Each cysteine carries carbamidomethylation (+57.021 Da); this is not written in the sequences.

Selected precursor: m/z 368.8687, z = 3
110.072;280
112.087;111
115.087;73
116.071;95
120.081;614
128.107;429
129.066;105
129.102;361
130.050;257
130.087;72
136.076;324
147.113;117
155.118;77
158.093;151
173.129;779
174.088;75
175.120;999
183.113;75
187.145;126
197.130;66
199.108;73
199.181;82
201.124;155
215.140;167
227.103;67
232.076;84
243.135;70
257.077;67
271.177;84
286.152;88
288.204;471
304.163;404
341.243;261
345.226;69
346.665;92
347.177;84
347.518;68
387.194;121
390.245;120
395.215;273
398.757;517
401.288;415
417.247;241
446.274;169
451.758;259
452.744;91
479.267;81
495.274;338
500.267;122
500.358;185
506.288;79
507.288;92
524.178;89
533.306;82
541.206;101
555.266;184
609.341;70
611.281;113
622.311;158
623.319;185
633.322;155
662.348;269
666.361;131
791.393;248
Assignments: 112.09 is imm(R-NH3) | 116.07 is y2-NH3++ | 129.10 is y1-H2O | 130.09 is y1-NH3 | 147.11 is y1 | 173.13 is a2 | 183.11 is b2-H2O | 201.12 is b2 | 387.19 is y6-H2O++ | 452.74 is y7++ | 533.31 is y4 | 662.35 is y5 | 791.39 is y6
Proposed peptide: SLLEEERTK 98%
Modified residues: none
Monoisotopic mass: 1103.5823 Da
Backbone bonds with an ion: 5 of 8
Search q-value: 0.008
From protein: Envoplakin (EVPL, Q92817)
Protein positions: 1157-1165
Species: Homo sapiens
Precursor neutral mass: 1103.584 Da

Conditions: Organism: Homo sapiens. Conditions of this sample: material: integrin adhesion complexes from keratinocytes; time: 72 h culture; extract: DTBP-crosslinked integrin adhesion complex isolation, in-gel trypsin digestion. The digesting enzyme was trypsin. Acquisition was done on Q Exactive HF.